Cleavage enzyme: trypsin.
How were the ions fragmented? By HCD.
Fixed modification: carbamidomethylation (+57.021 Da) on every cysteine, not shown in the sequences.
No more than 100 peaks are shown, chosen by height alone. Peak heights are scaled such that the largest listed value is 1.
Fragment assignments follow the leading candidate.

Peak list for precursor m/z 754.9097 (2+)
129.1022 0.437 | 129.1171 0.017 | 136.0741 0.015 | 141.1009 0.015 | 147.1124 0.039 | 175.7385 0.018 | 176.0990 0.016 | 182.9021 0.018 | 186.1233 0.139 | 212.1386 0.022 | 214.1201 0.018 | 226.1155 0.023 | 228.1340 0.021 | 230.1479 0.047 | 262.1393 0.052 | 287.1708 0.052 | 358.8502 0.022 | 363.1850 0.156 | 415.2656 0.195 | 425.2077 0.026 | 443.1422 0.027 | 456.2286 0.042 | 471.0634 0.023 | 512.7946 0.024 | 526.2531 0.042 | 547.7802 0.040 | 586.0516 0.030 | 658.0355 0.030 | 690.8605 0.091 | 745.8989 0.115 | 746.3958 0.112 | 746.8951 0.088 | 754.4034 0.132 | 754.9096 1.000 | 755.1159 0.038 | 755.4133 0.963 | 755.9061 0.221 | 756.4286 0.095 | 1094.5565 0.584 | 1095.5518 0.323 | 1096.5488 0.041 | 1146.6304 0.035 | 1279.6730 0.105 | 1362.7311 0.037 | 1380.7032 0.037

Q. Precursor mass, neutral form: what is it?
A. M = (m/z − 1.00728) × 2 = 1507.805 Da.

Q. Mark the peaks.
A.
129.1022 → y(1)-H2O
136.0741 → imm. Y
147.1124 → y(1)
186.1233 → GK internal
212.1386 → b(2)-H2O
228.1340 → IN internal
230.1479 → b(2)
262.1393 → y(2)
287.1708 → b(3)
363.1850 → y(3)
415.2656 → b(4)
456.2286 → PMIN internal
526.2531 → y(4)
547.7802 → y(9)²⁺
690.8605 → y(12)²⁺
745.8989 → precursor-H2O²⁺
746.3958 → precursor-H2O²⁺ isotope
746.8951 → precursor-H2O²⁺ 2nd isotope
754.9096 → precursor²⁺
755.4133 → precursor²⁺ isotope
1094.5565 → y(9)
1095.5518 → y(9) isotope
1096.5488 → y(9) 2nd isotope
1146.6304 → b(10)
1279.6730 → y(11)
1380.7032 → y(12)

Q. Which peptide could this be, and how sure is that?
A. KTGKPMINLYTDK (99%)

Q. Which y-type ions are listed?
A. y1, y2, y3, y4, y9, y11 and y12.

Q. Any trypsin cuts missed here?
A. Yes: after K1 (1 in all).

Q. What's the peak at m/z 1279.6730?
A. m/z 1279.6730 corresponds to y(11), i.e. the last 11 residues (GKPMINLYTDK), charge 1+.